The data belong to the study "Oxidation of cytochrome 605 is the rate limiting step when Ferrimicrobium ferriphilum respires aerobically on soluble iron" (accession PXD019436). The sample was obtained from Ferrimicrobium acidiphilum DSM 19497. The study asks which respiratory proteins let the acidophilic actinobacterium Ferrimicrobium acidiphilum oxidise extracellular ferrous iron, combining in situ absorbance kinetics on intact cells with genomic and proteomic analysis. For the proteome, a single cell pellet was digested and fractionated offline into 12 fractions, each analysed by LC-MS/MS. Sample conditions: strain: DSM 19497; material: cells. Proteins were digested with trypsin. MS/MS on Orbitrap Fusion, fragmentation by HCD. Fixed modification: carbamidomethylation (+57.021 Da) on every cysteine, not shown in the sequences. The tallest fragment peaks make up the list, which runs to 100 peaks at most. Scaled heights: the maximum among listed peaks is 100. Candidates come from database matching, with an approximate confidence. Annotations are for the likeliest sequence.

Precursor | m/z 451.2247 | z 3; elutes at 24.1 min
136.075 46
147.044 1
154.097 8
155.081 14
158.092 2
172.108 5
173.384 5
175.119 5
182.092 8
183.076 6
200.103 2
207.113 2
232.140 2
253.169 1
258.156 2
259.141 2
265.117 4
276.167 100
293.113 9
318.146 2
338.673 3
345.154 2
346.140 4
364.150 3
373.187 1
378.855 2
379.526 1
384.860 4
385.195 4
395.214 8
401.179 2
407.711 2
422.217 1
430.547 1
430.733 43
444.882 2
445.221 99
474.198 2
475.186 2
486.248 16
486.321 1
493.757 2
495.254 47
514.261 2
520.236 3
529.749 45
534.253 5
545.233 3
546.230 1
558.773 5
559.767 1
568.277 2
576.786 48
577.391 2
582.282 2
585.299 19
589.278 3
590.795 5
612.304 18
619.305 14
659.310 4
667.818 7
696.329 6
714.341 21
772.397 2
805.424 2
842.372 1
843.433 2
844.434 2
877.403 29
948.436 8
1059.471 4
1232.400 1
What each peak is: {"175.12": "y1", "276.17": "y2", "520.24": "y4", "338.67": "y5^2+", "395.21": "y6^2+", "430.73": "y7^2+", "495.25": "y8^2+", "576.79": "y9^2+", "384.86": "y9^3+", "612.30": "y10^2+", "200.10": "b2", "589.28": "b10^2+", "158.09": "y1-17", "258.16": "y2-18", "259.14": "y2-17", "373.19": "y3-18", "772.40": "y6-17", "843.43": "y7-17", "422.22": "y7-17^2+", "486.25": "y8-18^2+", "568.28": "y9-17^2+", "182.09": "b2-18", "183.08": "b2-17", "345.15": "b3-18", "346.14": "b3-17", "474.20": "b4-18", "475.19": "b4-17", "545.23": "b5-18", "659.31": "b6-17", "407.71": "b7-18^2+", "1059.47": "b9-17", "529.75": "b9-18^2+", "172.11": "a2", "445.22": "parent-18^3+", "265.12": "int YE-28", "293.11": "int YE", "364.15": "int AYE", "401.18": "int RED", "514.26": "int LRED", "136.08": "imm. Y", "385.20": "y9^3+ iso1", "844.43": "y7-17 iso1"}
Interpretation: QAYEALREDTR
Assignment confidence: 99%
PTMs: none
Theoretical neutral mass: 1350.6528 Da
Precursor mass error: -0.4 ppm
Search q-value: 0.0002
Source protein: Cell wall synthesis protein Wag31 (FEAC_18950, A0A0D8FTG4)
Position in protein: 55-65
Taxon: Ferrimicrobium acidiphilum